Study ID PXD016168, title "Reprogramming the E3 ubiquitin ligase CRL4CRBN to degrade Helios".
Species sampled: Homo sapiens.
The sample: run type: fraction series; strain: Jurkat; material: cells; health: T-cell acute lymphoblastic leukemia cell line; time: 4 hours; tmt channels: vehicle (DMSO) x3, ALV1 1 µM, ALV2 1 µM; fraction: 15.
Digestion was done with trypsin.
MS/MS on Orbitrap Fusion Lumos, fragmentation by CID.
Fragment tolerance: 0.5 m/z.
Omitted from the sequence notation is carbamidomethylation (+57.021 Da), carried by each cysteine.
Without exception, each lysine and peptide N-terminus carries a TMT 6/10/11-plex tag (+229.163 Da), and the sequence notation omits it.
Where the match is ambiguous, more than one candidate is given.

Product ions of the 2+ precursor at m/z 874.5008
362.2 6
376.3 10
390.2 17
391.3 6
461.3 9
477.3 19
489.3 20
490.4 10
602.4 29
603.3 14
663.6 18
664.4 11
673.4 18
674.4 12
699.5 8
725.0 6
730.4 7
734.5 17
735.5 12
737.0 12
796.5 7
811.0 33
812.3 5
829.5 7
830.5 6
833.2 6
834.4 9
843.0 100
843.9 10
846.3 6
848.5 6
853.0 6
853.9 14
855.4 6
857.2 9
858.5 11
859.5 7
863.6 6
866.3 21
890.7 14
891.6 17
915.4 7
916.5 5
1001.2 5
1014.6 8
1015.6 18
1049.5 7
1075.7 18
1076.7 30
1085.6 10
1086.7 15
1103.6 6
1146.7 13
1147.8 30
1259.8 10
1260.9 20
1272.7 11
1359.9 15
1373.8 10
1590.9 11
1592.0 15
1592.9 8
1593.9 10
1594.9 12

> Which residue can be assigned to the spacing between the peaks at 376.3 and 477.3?
The residue mass of threonine (T) is 101.0, which matches the gap of 101.0.

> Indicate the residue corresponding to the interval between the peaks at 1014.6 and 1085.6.
Measured gap 71.0 versus residue mass 71.0: a match to alanine (A).

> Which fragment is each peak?
| m/z | ion |
|---|---|
| 376.3 | y1 +K |
| 477.3 | y2 +T |
| 663.6 | y3 +W |
| 734.5 | y4 +A |
| 890.7 | y6 +GV |
| 1075.7 | y8 +GQ |
| 1146.7 | y9 +A |
| 1259.8 | y10 +I |
| 390.2 | b1 +C |
| 489.3 | b2 +V |
| 602.4 | b3 +I |
| 673.4 | b4 +A |
| 730.4 | b5 +G |
| 858.5 | b6 +Q |
| 915.4 | b7 +G |
| 1014.6 | b8 +V |
| 1085.6 | b9 +A |
| 362.2 | a1 |
| 461.3 | a2 |
| 391.3 | b1 isotope |
| 603.3 | b3 isotope |
| 859.5 | b6 isotope |
| 916.5 | b7 isotope |

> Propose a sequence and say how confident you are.
1. CVIAGQGVAWTK | high

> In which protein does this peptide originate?
Complement receptor type 2 (CR2, P20023), residues 256 to 267.

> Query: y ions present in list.
y1, y2, y3, y4, y6, y8, y9 and y10.

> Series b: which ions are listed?
b1, b2, b3, b4, b5, b6, b7, b8 and b9.

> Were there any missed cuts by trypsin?
It has none.